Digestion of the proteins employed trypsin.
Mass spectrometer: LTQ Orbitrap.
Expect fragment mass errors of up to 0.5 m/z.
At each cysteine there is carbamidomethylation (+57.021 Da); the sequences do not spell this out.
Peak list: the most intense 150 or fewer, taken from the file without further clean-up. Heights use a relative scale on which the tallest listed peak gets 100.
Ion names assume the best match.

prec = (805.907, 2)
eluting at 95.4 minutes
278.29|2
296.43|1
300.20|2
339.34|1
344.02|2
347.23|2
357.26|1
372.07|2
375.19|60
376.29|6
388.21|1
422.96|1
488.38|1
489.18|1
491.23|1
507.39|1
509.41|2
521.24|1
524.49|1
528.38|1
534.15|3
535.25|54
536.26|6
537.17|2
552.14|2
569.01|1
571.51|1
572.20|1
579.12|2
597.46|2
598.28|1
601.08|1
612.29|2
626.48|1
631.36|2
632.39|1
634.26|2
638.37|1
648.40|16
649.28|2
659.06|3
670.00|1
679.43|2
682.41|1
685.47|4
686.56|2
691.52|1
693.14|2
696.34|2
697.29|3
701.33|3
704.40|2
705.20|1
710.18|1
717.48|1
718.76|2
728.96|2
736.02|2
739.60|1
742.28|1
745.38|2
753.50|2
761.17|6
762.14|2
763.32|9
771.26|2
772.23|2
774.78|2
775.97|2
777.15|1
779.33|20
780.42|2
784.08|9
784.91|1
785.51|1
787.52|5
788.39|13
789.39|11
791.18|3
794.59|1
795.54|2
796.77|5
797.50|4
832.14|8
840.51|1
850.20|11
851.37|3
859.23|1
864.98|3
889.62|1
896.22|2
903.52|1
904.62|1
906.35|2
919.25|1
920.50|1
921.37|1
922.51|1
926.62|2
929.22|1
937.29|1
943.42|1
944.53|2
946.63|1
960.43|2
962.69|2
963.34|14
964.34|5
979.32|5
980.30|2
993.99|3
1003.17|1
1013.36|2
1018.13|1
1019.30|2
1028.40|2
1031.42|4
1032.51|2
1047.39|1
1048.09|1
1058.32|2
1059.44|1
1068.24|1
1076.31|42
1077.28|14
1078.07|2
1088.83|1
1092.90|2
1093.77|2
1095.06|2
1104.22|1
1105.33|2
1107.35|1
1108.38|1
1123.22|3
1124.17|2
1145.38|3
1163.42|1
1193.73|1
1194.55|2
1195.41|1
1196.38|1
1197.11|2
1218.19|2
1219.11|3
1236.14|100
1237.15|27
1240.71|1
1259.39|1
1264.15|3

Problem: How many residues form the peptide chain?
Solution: 13 residues.

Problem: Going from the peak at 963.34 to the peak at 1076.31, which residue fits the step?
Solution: Delta = 112.97; match: leucine or isoleucine (L/I) (residue mass 113.08).

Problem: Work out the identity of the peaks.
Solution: y3 (375.19); y4 (535.25); y5 (648.40); y6 (779.33); y7 (850.20); y8 (979.32); b6 (761.17); b8 (963.34); b9 (1076.31); b10 (1236.14); b9-H2O (1058.32); p-H2O 2+ (796.77); y3 isotope (376.29); y4 isotope (536.26); y5 isotope (649.28); y6 isotope (780.42); y7 isotope (851.37); b8 isotope (964.34); y8 isotope (980.30); b9-H2O isotope (1059.44); b9 isotope (1077.28); b10 isotope (1237.15)

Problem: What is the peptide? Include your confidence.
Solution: IEEFLEAMLCPPR(+6.02)
Confidence: 99%

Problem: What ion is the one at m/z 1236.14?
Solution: mz=1236.14; ion=b10; description=the first 10 residues (IEEFLEAMLC), charge 1+

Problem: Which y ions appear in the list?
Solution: y3, y4, y5, y6, y7 and y8.